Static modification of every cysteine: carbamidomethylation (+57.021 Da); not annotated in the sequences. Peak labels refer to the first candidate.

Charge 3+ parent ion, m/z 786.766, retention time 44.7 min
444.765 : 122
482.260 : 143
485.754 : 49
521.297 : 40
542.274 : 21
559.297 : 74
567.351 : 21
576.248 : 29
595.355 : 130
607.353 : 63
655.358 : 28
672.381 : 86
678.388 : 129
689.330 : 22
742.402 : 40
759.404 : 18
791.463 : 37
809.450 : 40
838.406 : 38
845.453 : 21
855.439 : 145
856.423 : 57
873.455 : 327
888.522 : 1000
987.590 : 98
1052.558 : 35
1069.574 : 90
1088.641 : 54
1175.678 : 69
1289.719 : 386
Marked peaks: 444.765: y(8)(2+), 542.274: b(5)-NH3, 559.297: b(5), 607.353: y(5), 655.358: b(6)-NH3, 672.381: b(6), 678.388: y(6), 759.404: b(7), 791.463: y(7), 855.439: b(8)-H2O, 856.423: b(8)-NH3, 873.455: b(8), 888.522: y(8), 987.590: y(9), 1052.558: b(10)-NH3, 1069.574: b(10), 1088.641: y(10), 1175.678: y(11), 1289.719: y(12)
Possible peptides:
1) ALINM[Oxidation]ISNPVNSTVPIAAEIFK (high, 99%)
Modified residues: oxidation on M5 | Molecular formula: C106H176N26O32S | Theoretical neutral mass: 2357.2665 Da | Matched intensity: 83% | Bonds covered: 12 of 21 | Precursor neutral mass: 2357.276 Da | Peptide ends: one end was not made by the enzyme | Stretches of unproven order: A1-M5, P9-V10, A18-K22

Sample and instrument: The sample was prepared from Arabidopsis thaliana. Digestion enzyme: trypsin. Instrument: Q Exactive.